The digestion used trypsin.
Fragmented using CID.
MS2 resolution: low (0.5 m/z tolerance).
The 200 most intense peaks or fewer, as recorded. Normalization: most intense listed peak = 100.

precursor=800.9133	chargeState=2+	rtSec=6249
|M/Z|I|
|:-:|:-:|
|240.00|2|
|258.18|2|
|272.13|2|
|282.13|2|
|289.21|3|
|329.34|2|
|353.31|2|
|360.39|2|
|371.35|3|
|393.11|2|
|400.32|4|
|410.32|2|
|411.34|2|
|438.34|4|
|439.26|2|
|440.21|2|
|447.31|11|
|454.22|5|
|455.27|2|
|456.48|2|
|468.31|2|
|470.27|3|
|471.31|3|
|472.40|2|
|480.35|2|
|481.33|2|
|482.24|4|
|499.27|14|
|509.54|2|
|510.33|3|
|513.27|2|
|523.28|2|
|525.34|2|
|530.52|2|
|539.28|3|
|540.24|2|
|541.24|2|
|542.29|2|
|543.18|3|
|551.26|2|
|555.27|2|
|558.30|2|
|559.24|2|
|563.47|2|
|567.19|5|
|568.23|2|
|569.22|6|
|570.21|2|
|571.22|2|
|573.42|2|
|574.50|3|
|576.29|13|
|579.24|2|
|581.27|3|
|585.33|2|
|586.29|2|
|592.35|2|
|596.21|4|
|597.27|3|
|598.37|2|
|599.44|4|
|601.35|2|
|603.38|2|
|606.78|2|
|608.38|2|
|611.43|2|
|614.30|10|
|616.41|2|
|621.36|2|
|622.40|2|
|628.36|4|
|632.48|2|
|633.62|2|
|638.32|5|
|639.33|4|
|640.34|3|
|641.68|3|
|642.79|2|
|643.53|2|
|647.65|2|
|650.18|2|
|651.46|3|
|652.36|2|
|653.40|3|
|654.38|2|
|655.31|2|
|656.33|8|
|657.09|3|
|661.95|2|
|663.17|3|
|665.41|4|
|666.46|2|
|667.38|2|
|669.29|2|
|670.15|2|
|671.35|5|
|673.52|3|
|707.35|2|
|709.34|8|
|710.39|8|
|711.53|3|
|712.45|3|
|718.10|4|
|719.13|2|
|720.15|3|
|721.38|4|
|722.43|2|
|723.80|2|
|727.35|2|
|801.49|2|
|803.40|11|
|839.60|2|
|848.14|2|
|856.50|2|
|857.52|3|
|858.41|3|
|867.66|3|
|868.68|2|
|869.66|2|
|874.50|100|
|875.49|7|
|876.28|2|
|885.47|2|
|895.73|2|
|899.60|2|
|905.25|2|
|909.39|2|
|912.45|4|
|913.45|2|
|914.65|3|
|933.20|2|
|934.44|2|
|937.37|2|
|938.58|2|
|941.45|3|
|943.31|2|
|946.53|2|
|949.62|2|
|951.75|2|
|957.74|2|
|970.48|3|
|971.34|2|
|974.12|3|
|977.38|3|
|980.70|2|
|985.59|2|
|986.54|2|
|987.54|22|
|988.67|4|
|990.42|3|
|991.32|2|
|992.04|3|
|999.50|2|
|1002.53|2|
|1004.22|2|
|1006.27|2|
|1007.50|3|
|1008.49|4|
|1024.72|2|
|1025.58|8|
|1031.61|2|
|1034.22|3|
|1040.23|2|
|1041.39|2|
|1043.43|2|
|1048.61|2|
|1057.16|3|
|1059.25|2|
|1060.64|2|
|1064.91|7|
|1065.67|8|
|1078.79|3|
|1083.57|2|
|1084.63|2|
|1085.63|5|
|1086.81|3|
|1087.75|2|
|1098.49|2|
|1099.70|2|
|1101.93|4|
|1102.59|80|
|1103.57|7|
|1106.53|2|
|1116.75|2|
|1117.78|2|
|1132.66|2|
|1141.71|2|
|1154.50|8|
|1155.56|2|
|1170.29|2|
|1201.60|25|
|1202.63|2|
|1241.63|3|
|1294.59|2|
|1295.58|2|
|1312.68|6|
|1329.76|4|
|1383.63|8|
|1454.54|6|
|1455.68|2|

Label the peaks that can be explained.
874.50 y9; 1102.59 y11; 1201.60 y12; 987.54 y10; 499.27 b5; 576.29 y6; 803.40 y8; 447.31 y5; 614.30 b6; 709.34 b7-H2O; 1154.50 b11; 1383.63 b14; 1025.58 b10; 1103.57 y11 13C; 875.49 y9 13C; 671.35 y7-H2O; 596.21 b6-H2O; 912.45 b9; 1329.76 y13; 1008.49 b10-NH3; 988.67 y10 13C; 482.24 b5-NH3; 1241.63 b12; 289.21 y3; 970.48 y10-NH3; 1007.50 b10-H2O; 1202.63 y12 13C; 1155.56 b11 13C; 727.35 b7; 856.50 y9-H2O; 913.45 b9 13C; 971.34 y10-NH3 13C

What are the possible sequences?
1. AAEQVDIANLESAAAK (0.99)

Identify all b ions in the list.
b5, b6, b7, b9, b10, b11, b12 and b14.

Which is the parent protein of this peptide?
Adenylate/guanylate cyclase domain-containing protein (B9G79_13085, A0A1Z3NAD0, Bdellovibrio bacteriovorus), residues 36 to 51.